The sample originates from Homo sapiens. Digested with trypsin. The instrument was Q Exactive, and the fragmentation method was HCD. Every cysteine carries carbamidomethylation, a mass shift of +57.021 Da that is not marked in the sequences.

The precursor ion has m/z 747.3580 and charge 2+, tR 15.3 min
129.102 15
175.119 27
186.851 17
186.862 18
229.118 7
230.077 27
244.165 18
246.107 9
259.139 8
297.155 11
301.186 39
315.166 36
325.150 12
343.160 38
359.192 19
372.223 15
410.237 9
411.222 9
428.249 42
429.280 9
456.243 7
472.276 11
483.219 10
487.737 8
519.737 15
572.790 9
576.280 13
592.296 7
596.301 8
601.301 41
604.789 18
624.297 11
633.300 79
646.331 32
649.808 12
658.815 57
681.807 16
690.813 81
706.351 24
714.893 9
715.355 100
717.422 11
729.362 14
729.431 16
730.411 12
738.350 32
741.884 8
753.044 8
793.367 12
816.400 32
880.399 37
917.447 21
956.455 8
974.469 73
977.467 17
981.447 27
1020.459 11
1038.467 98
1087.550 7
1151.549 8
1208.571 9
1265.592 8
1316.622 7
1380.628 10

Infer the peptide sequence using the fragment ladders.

Neutral precursor mass: 1492.701 Da, from m/z 747.3580 at charge 2+.

y ions: C-terminus first, starting mass water plus a proton (19.018):
y2 244.165: +225.147 = a gap that could be K + P
y3 301.186: +57.021 = G
y4 429.280: +128.094 = K
y6 646.331: +217.051 = a gap that could be C(+57.02) + G
y7 793.367: +147.036 = M(+15.99)
y8 880.399: +87.032 = S
y9 981.447: +101.048 = T
y10 1038.467: +57.020 = G
y11 1151.549: +113.082 = L/I
y12 1208.571: +57.022 = G
y13 1265.592: +57.021 = G
y14 1380.628: +115.036 = a mass that would fit D
Gap between the last y ion and the whole peptide (MH+): 113.08 = L/I

Reading from the N-terminal end, the b series starts at a proton (1.007):
b2 229.118: +228.111 = a gap that could be D + L/I, or E + V, or M + P
b? 343.160: +114.042 = a mass that would fit N, or G + G
b? 456.243: +113.083 = L/I

Combined: L{115.036}GGLGTSM[Oxidation]{217.051}KG{225.147}. These steps give only the mass of each gap. Leu and Ile weigh the same, so both are written L.

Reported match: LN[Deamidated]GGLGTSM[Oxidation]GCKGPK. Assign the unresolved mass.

Gap 115.036 -> N[Deamidated] (115.027)
Gap 217.051 -> GC[Carbamidomethyl] (217.052)
Gap 225.147 -> PK (225.148)
The whole peptide comes to 1492.701 Da, against 1492.701 measured.

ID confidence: firm, 99%
Assignments:
129.102 → y1-H2O+
229.118 → b2+
230.077 → int(N[Deamidated]GG)
244.165 → y2+
246.107 → int(GTS)
301.186 → y3+
315.166 → a4+
325.150 → b4-H2O+
343.160 → b4+
359.192 → int(LGTS)
428.249 → a5+
429.280 → y4+
456.243 → b5+
487.737 → y10-CH4SO++
519.737 → y10++
572.790 → y12-CH4SO++
576.280 → y11++
596.301 → b7-H2O+
601.301 → y13-CH4SO++
604.789 → y12++
624.297 → y13-H2O++
633.300 → y13++
646.331 → y6+
658.815 → y14-CH4SO++
681.807 → y14-H2O++
690.813 → y14++
715.355 → parent-CH4SO++
738.350 → parent-H2O++
793.367 → y7+
816.400 → y8-CH4SO+
880.399 → y8+
917.447 → y9-CH4SO+
974.469 → y10-CH4SO+
981.447 → y9+
1020.459 → y10-H2O+
1038.467 → y10+
1087.550 → y11-CH4SO+
1151.549 → y11+
1208.571 → y12+
1265.592 → y13+
1316.622 → y14-CH4SO+
1380.628 → y14+